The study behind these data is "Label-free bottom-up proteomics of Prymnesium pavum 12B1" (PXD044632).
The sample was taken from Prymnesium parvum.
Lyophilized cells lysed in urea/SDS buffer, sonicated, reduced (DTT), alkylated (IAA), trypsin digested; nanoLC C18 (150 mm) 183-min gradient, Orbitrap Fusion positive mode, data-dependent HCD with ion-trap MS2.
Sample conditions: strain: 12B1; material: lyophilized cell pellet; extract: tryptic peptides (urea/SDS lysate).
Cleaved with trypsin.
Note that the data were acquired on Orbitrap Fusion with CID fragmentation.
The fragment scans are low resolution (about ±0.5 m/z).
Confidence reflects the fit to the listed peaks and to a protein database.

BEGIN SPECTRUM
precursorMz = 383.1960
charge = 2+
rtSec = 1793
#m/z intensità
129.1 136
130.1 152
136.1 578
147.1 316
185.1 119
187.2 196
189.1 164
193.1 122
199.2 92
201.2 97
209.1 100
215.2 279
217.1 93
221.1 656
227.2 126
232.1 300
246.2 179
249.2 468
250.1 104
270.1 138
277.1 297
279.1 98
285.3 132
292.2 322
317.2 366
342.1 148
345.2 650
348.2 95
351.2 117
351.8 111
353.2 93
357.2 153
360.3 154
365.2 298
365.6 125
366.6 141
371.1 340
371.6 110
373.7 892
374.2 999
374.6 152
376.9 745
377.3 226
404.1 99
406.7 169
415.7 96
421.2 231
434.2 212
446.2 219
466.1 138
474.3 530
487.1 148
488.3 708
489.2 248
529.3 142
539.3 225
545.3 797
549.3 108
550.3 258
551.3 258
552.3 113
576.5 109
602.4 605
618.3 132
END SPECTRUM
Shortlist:
  YGAELGR (fairly high)
Molecular formula: C33H52N10O11; Share of listed intensity explained: 31%; Backbone bonds with an ion: 5 of 6; Protein match: Tyrosine specific protein phosphatases domain-containing protein (AB1Y20_017956, A0AB34JMQ2); Location: 108-114; Measured neutral mass: 764.377 Da; Order not shown by the fragments: G6-R7
Identified fragments: 374.2 is parent-H2O++, 545.3 is y5, 221.1 is b2, 345.2 is y3, 602.4 is y6, 474.3 is y4, 292.2 is b3, 232.1 is y2, 421.2 is b4, 193.1 is a2